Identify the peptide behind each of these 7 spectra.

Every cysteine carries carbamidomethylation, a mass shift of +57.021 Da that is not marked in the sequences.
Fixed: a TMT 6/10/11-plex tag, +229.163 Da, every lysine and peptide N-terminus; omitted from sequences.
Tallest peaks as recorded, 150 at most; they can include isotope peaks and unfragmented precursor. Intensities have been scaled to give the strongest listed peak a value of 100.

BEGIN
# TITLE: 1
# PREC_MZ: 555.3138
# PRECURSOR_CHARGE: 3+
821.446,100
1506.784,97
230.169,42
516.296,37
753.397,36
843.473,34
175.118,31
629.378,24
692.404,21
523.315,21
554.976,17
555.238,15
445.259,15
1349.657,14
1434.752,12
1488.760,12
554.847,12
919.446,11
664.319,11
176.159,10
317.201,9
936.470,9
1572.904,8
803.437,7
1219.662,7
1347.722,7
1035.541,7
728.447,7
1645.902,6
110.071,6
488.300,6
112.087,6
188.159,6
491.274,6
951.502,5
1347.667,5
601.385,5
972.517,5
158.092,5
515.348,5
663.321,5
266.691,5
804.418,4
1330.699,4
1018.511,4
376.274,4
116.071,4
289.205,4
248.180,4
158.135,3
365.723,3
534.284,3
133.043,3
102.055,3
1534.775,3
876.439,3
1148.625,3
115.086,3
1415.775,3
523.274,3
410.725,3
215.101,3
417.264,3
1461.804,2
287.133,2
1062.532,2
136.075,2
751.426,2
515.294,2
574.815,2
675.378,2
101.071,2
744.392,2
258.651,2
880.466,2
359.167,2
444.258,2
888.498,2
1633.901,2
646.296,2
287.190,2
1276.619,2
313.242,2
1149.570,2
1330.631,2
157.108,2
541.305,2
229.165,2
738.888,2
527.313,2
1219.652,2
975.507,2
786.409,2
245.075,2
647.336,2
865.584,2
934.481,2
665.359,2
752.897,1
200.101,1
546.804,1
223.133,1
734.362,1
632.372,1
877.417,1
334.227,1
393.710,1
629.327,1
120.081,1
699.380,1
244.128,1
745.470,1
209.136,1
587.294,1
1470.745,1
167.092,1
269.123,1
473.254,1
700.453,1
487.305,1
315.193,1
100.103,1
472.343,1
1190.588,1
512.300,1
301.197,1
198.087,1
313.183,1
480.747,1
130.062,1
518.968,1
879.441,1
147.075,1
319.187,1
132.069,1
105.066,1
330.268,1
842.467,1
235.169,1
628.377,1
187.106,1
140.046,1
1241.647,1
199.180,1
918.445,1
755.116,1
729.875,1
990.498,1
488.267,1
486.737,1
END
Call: SQAIVDECKR
Estimated confidence: 0.99
Also possible: none in contention
Monoisotopic mass: 1662.9129 Da
Precursor mass error: +4.0 ppm
Intensity explained: 50%
Bonds covered: 9 of 9
Protein's organism: Nematostella vectensis
Measured neutral mass: 1662.920 Da
Ions assigned:
y4: 821.446
intact tag: 230.169
b3: 516.296
b6: 843.473
y1: 175.118
b4: 629.378
y3: 692.404
b2: 445.259
y5-NH3: 919.446
b1: 317.201
y5: 936.470
y4-H2O: 803.437
y8: 1219.662
y9: 1347.722
y6: 1035.541
b5: 728.447
a3: 488.300
immonium R-NH3: 112.087
a4: 601.385
b7: 972.517
y1-NH3: 158.092
y2-NH3: 515.348
y2++: 266.691
y4-NH3: 804.418
y9-NH3: 1330.699
y6-NH3: 1018.511
a1: 289.205
immonium C(cam): 133.043
immonium E: 102.055
y7: 1148.625
internal VD: 215.101
a2: 417.264
y7++: 574.815
y3-NH3: 675.378
immonium Q: 101.071
y1-H2O: 157.108
internal DE: 245.075
internal ECK: 647.336
y9-H2O++: 665.359
internal QA: 200.101
internal ECK-H2O: 629.327
a5: 700.453
internal QAI: 313.183
internal VD-CO: 187.106

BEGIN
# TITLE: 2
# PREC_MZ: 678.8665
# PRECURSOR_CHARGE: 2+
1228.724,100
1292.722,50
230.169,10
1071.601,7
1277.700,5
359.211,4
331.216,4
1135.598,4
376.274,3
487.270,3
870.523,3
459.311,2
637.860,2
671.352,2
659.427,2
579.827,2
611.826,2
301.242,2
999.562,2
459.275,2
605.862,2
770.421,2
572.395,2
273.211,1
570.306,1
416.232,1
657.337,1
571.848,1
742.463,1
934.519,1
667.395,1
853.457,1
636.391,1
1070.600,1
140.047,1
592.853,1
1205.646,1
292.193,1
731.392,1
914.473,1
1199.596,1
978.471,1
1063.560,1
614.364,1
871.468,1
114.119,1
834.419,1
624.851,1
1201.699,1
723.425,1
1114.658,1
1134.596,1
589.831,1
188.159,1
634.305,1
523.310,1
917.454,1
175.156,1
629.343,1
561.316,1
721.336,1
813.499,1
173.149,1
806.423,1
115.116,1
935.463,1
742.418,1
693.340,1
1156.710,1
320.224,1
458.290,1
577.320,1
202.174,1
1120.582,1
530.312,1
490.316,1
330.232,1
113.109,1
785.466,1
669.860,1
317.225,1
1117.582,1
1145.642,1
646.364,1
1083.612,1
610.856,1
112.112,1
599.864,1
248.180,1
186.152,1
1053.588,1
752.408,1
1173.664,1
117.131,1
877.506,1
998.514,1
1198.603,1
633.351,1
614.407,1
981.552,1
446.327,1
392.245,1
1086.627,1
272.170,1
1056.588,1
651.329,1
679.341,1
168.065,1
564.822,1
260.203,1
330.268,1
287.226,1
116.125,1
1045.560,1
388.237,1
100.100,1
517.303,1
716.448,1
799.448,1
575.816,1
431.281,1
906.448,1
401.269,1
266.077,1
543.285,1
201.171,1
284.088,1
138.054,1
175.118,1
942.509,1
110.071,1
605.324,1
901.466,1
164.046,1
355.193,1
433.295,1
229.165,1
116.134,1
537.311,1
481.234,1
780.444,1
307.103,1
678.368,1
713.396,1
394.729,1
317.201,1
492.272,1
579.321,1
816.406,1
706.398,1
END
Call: EGAM[+15.9949]SLM[+15.9949]K
Estimated confidence: 0.90
Also possible: none in contention
Monoisotopic mass: 1355.7195 Da
Precursor mass error: -0.7 ppm
Intensity explained: 17%
Bonds covered: 7 of 7
Measured neutral mass: 1355.718 Da
Ions assigned:
intact tag: 230.169
b1: 359.211
a1: 331.216
y1: 376.274
b3: 487.270
y2-CH4SO: 459.311
y4-CH4SO: 659.427
a3: 459.275
b6-CH4SO: 770.421
y3-CH4SO: 572.395
b4-CH4SO: 570.306
b2: 416.232
b5-CH4SO: 657.337
y7-CH4SO: 934.519
y3: 636.391
b6: 834.419
y4: 723.425
b4: 634.305
y2: 523.310
b7-CH4SO: 917.454
b5: 721.336
a6: 806.423
a5: 693.340
precursor-H2O++: 669.860
y7: 998.514
a2: 388.237
b6-H2O: 816.406
y4-NH3: 706.398

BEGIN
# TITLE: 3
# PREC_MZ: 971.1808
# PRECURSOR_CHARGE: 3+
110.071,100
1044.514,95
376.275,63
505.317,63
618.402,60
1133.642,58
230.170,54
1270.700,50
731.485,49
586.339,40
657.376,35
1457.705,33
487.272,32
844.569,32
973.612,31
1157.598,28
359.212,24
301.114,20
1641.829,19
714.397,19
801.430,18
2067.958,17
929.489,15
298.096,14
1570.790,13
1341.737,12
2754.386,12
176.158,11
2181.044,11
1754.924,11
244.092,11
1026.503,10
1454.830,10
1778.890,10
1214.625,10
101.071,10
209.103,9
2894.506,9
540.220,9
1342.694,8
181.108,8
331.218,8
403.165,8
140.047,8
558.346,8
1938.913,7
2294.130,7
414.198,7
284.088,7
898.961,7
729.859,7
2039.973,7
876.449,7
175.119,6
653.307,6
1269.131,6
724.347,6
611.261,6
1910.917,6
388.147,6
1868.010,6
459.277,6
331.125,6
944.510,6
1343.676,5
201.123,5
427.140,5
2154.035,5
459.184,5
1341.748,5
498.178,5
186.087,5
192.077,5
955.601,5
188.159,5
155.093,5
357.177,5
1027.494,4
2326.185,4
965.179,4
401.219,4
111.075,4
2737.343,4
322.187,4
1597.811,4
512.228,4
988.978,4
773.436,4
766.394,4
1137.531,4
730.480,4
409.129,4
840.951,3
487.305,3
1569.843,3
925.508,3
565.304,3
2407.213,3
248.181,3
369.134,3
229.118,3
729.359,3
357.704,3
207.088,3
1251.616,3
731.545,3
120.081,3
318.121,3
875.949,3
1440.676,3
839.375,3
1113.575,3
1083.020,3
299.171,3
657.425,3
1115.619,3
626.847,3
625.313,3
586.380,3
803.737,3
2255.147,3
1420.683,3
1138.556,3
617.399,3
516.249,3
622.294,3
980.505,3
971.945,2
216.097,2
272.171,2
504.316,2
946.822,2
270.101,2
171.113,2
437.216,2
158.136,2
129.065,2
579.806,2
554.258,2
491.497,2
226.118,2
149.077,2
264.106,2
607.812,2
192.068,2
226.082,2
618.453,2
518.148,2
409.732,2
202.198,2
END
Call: EQVAGSQDIGQDLAHCELLIEK
Estimated confidence: 0.99
Also possible: none in contention
Monoisotopic mass: 2910.5163 Da
Precursor mass error: +1.5 ppm
Intensity explained: 82%
Bonds covered: 21 of 21
Protein's organism: Nematostella vectensis
Measured neutral mass: 2910.521 Da
Ions assigned:
immonium H: 110.071
b8: 1044.514
y1: 376.275
y2: 505.317
y3: 618.402
y7: 1133.642
intact tag: 230.170
y8: 1270.700
y4: 731.485
b3: 586.339
b4: 657.376
b12: 1457.705
b2: 487.272
y5: 844.569
y6: 973.612
b9: 1157.598
b1: 359.212
internal GQD: 301.114
b14: 1641.829
b5: 714.397
b6: 801.430
b17: 2067.958
b7: 929.489
internal HC: 298.096
b13: 1570.790
y9: 1341.737
b18: 2181.044
y13: 1754.924
internal QD: 244.092
b8-H2O: 1026.503
y10: 1454.830
b15: 1778.890
b10: 1214.625
immonium Q: 101.071
internal AH: 209.103
internal HCEL: 540.220
internal AH-CO: 181.108
a1: 331.218
internal CEL: 403.165
a3: 558.346
b16: 1938.913
b19: 2294.130
internal QDIG: 414.198
a17: 2039.973
a16: 1910.917
internal GSQD: 388.147
y14: 1868.010
a2: 459.277
internal SQD: 331.125
internal DI-CO: 201.123
internal HCE: 427.140
internal AHCE: 498.178
internal GQ: 186.087
y6-H2O: 955.601
internal QDI: 357.177
y19: 2326.185
precursor-H2O+++: 965.179
immonium H M+1: 111.075
internal LAH: 322.187
a6: 773.436
internal HCE-H2O: 409.129
y12-NH3++: 840.951
y6++: 487.305
y11: 1569.843
y14-H2O++: 925.508
b20: 2407.213
internal AHC: 369.134
internal DI: 229.118
b12-NH3: 1440.676
internal QVA: 299.171
y8-H2O++: 626.847
y18: 2255.147
b19-H2O++: 1138.556
internal CELL: 516.249
internal SQ: 216.097
internal HC-CO: 270.101
internal VA: 171.113
internal DLAH: 437.216
internal AG: 129.065

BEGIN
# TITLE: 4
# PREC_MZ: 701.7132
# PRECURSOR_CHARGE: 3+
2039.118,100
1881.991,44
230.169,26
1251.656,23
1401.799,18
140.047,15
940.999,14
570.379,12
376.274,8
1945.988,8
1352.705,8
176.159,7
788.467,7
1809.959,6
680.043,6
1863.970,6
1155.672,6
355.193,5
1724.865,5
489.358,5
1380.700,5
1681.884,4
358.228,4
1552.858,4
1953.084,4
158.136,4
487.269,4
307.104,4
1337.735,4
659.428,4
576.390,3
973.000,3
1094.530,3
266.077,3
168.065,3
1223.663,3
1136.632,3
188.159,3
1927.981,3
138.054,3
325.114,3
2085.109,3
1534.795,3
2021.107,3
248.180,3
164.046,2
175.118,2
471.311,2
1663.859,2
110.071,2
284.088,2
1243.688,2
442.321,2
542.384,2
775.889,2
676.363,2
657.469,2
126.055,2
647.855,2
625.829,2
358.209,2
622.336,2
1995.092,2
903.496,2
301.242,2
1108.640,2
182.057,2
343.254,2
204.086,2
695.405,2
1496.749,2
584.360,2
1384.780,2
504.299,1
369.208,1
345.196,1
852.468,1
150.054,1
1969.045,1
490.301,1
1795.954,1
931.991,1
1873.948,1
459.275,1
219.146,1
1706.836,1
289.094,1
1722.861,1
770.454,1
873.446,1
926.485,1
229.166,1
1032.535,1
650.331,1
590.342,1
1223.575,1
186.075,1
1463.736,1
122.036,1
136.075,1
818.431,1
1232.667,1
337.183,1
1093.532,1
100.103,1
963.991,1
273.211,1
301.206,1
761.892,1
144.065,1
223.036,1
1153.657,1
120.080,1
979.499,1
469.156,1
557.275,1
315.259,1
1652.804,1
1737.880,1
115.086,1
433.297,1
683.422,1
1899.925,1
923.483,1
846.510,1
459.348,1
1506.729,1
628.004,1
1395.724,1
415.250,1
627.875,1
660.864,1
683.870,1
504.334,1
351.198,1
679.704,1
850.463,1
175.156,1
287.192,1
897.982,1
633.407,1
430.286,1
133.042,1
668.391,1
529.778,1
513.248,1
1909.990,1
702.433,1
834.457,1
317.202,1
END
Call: QEYKEDEM[+15.9949]SLK
Estimated confidence: 0.90
Also possible: none in contention
Monoisotopic mass: 2102.1174 Da
Precursor mass error: +0.2 ppm
Intensity explained: 23%
Bonds covered: 10 of 10
Protein's organism: Nematostella vectensis
Measured neutral mass: 2102.118 Da
Ions assigned:
intact tag: 230.169
b6: 1251.656
y1: 376.274
a7: 1352.705
y5-CH4SO: 788.467
y2: 489.358
b7: 1380.700
b1: 358.228
y9-CH4SO: 1552.858
b2: 487.269
y4-CH4SO: 659.428
y3: 576.390
a6: 1223.663
b5: 1136.632
b10-CH4SO: 1663.859
a3: 622.336
y6-CH4SO: 903.496
a5: 1108.640
b4++: 504.299
y5: 852.468
a2: 459.275
y10++: 873.446
y7-CH4SO: 1032.535
b3: 650.331
b8-CH4SO: 1463.736
immonium Y: 136.075
y5-H2O: 834.457

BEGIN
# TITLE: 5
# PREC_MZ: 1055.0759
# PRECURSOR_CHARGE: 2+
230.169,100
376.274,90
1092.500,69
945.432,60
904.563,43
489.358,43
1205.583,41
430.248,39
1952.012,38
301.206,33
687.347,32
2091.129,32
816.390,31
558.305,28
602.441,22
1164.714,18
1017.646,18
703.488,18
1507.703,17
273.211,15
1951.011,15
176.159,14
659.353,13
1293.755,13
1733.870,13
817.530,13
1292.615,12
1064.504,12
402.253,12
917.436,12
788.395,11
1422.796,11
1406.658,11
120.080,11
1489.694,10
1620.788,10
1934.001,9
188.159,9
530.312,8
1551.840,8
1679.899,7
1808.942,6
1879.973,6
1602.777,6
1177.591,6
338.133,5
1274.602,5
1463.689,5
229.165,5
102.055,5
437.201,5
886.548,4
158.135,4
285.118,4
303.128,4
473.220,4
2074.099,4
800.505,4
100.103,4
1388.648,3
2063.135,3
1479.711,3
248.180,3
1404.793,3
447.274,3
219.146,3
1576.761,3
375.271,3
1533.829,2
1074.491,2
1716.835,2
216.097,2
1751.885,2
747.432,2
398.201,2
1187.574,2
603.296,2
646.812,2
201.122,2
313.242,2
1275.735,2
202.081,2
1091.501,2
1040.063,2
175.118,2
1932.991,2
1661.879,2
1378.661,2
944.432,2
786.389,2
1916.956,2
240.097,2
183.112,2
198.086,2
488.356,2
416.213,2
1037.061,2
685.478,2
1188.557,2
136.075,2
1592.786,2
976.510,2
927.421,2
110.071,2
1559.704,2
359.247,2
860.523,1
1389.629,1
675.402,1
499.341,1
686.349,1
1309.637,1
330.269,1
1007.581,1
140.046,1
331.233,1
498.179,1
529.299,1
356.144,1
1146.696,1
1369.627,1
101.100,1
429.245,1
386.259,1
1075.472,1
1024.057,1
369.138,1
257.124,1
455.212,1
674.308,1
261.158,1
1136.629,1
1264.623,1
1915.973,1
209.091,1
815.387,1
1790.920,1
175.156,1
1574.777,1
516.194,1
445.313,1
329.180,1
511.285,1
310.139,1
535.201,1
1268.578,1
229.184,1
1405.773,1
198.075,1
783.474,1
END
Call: AEQEEEFISNTLLK
Estimated confidence: 0.99
Also possible: none in contention
Monoisotopic mass: 2108.1407 Da
Precursor mass error: -1.6 ppm
Intensity explained: 80%
Bonds covered: 13 of 13
Protein's organism: Nematostella vectensis
Measured neutral mass: 2108.137 Da
Ions assigned:
intact tag: 230.169
y1: 376.274
b7: 1092.500
b6: 945.432
y6: 904.563
y2: 489.358
b8: 1205.583
b2: 430.248
b1: 301.206
b4: 687.347
b5: 816.390
b3: 558.305
y3: 602.441
y8: 1164.714
y7: 1017.646
y4: 703.488
b11: 1507.703
a1: 273.211
a4: 659.353
y9: 1293.755
b13: 1733.870
y5: 817.530
b9: 1292.615
a7: 1064.504
a2: 402.253
a6: 917.436
a5: 788.395
y10: 1422.796
b10: 1406.658
immonium F: 120.080
b11-H2O: 1489.694
b12: 1620.788
a3: 530.312
y11: 1551.840
y12: 1679.899
y13: 1808.942
b12-H2O: 1602.777
a8: 1177.591
b9-H2O: 1274.602
immonium E: 102.055
y6-H2O: 886.548
internal SNT-H2O: 285.118
internal SNT: 303.128
y5-NH3: 800.505
b10-H2O: 1388.648
a11: 1479.711
y10-H2O: 1404.793
y11-H2O: 1533.829
b7-H2O: 1074.491
b13-NH3: 1716.835
internal NT: 216.097
b8-H2O: 1187.574
internal IS: 201.122
y9-H2O: 1275.735
internal SN: 202.081
y12-H2O: 1661.879
a10: 1378.661
internal IS-H2O: 183.112
internal NT-H2O: 198.086
internal ISNT: 416.213
y4-H2O: 685.478
b8-NH3: 1188.557
a12: 1592.786
b6-H2O: 927.421
y1-NH3: 359.247
b10-NH3: 1389.629
y8-H2O: 1146.696
b7-NH3: 1075.472
internal FI: 261.158
a9: 1264.623
y13-H2O: 1790.920
internal EQEE: 516.194
internal NTL: 329.180
internal EEEF: 535.201
y10-NH3: 1405.773

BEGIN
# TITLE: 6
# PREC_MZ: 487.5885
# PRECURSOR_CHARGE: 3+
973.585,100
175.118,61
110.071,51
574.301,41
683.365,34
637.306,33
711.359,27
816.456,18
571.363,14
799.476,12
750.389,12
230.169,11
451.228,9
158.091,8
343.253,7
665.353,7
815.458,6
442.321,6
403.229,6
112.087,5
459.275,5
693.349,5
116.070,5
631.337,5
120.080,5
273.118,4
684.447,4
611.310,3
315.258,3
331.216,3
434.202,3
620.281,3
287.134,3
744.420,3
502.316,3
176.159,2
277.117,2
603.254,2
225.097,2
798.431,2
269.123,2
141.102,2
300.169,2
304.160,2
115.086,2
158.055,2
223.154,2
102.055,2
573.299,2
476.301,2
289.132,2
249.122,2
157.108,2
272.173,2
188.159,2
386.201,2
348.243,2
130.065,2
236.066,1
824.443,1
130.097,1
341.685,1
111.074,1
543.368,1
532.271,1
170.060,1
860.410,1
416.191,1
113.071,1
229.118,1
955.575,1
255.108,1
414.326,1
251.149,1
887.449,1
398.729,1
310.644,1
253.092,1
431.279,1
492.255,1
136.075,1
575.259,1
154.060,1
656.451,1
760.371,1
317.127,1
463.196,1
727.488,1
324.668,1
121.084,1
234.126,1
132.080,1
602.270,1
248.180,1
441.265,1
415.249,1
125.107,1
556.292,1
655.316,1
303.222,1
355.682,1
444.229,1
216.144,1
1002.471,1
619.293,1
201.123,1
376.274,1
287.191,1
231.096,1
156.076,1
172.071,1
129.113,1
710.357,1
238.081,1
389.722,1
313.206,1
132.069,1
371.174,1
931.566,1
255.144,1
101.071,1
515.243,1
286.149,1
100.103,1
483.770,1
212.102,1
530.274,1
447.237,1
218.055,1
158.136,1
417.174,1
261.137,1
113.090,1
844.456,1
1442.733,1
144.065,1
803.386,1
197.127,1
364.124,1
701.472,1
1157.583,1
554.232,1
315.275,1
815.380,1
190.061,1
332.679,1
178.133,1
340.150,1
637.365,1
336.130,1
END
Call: TQDHIWFER
Estimated confidence: 0.99
Also possible: none in contention
Monoisotopic mass: 1459.7411 Da
Precursor mass error: +1.8 ppm
Intensity explained: 56%
Bonds covered: 8 of 8
Protein's organism: Nematostella vectensis
Measured neutral mass: 1459.744 Da
Ions assigned:
y1: 175.118
immonium H: 110.071
b3: 574.301
a4: 683.365
y4: 637.306
b4: 711.359
y5: 750.389
intact tag: 230.169
y3: 451.228
y1-NH3: 158.091
immonium R-NH3: 112.087
b2: 459.275
b4-H2O: 693.349
immonium F: 120.080
b1: 331.216
y3-NH3: 434.202
y4-NH3: 620.281
y2-NH3: 287.134
internal FE: 277.117
internal DH-CO: 225.097
internal IW: 300.169
y2: 304.160
internal HI-CO: 223.154
immonium E: 102.055
internal FE-CO: 249.122
y1-H2O: 157.108
internal IW-CO: 272.173
b5: 824.443
immonium H M+1: 111.074
internal HI: 251.149
y6: 887.449
y4-NH3++: 310.644
internal DH: 253.092
a2: 431.279
internal WFE: 463.196
immonium F M+1: 121.084
b2-H2O: 441.265
b3-H2O: 556.292
a1: 303.222
y6++: 444.229
y7: 1002.471
y4-H2O: 619.293
immonium R: 129.113
immonium Q: 101.071
y2-H2O: 286.149
internal IWF: 447.237
immonium R-NH3 M+1: 113.090
b7: 1157.583

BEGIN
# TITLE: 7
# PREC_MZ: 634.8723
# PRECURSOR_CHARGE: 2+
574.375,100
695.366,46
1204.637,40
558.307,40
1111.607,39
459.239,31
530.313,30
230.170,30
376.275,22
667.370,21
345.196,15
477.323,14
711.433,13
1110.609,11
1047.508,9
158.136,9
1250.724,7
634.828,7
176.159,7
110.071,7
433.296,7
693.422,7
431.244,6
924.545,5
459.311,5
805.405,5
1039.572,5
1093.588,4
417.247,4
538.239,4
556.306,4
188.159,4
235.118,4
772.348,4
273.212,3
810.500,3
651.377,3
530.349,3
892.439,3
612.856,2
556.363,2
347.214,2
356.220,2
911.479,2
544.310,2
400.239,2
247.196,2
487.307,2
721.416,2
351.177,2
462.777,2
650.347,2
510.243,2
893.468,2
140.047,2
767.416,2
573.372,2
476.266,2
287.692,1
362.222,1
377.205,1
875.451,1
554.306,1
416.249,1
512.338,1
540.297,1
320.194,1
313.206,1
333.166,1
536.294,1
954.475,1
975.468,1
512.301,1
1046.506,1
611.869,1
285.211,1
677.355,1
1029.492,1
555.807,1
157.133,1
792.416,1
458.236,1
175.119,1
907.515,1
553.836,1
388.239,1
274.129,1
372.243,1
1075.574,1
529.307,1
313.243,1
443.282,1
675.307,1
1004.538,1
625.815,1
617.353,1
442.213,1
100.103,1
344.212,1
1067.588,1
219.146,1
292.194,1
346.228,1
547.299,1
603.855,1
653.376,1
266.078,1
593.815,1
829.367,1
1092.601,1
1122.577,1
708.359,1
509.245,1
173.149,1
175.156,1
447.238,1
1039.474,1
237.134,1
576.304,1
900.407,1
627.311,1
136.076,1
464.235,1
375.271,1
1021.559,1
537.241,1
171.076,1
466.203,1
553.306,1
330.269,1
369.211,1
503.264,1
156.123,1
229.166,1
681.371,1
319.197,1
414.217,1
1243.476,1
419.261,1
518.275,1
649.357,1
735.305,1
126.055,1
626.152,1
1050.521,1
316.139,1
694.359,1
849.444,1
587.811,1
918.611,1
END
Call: DNVHPTK
Estimated confidence: 0.99
Also possible: none in contention
Monoisotopic mass: 1267.7290 Da
Precursor mass error: +0.8 ppm
Intensity explained: 61%
Bonds covered: 6 of 6
Protein's organism: Nematostella vectensis
Measured neutral mass: 1267.730 Da
Ions assigned:
y3: 574.375
b4: 695.366
b3: 558.307
b2: 459.239
a3: 530.313
intact tag: 230.170
y1: 376.275
a4: 667.370
b1: 345.196
y2: 477.323
y4: 711.433
immonium H: 110.071
y4-H2O: 693.422
a2: 431.244
y6: 924.545
y2-H2O: 459.311
internal HP: 235.118
y5: 810.500
y3-H2O: 556.363
y4-H2O++: 347.214
y4++: 356.220
internal NVH: 351.177
y6++: 462.777
b6: 893.468
b6-H2O: 875.451
b3-H2O: 540.297
b4-H2O: 677.355
b5: 792.416
y6-NH3: 907.515
b2-NH3: 442.213
b6++: 447.238
internal VH: 237.134

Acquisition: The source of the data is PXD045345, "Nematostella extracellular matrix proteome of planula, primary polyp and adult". Sample source (organism): Nematostella vectensis. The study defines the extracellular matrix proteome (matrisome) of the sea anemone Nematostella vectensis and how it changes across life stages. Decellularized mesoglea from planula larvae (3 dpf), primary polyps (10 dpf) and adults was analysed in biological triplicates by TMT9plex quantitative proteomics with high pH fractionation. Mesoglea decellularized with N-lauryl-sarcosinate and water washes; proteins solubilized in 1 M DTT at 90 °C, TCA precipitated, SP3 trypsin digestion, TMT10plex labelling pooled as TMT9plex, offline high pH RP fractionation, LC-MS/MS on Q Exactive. Digestion protease: trypsin. Instrument | Q Exactive.